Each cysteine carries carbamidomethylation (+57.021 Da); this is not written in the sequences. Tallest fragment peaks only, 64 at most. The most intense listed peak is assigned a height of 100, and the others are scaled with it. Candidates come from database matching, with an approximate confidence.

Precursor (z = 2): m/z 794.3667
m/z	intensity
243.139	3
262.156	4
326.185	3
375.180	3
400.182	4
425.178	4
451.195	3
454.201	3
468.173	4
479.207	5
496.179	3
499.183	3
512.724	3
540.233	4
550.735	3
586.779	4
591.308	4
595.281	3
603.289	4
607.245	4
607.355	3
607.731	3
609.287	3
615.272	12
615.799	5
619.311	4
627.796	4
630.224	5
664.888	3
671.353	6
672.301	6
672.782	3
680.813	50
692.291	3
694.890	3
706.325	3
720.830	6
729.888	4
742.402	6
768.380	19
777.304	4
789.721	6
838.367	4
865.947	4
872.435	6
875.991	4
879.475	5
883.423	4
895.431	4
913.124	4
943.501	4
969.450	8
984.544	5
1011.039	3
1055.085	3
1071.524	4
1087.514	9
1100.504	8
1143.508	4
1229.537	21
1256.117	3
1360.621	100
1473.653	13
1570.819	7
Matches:
#1 INPYMSNPCHIEL 0.80
Observed mass: 1586.719 Da
Interpreted peaks:
  243.14 y2-H2O
  540.23 internal CHIE
  672.30 y11-NH3++
  680.81 y11++
  706.33 b6
  768.38 y6
  969.45 y8
  1100.50 y9
  1360.62 y11

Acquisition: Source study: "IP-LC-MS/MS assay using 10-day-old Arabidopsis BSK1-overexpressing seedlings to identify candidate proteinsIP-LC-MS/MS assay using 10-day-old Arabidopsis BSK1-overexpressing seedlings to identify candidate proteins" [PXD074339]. Sample: Arabidopsis thaliana. The sample was digested using trypsin. Spectra from timsTOF Pro, fragmentation method CID.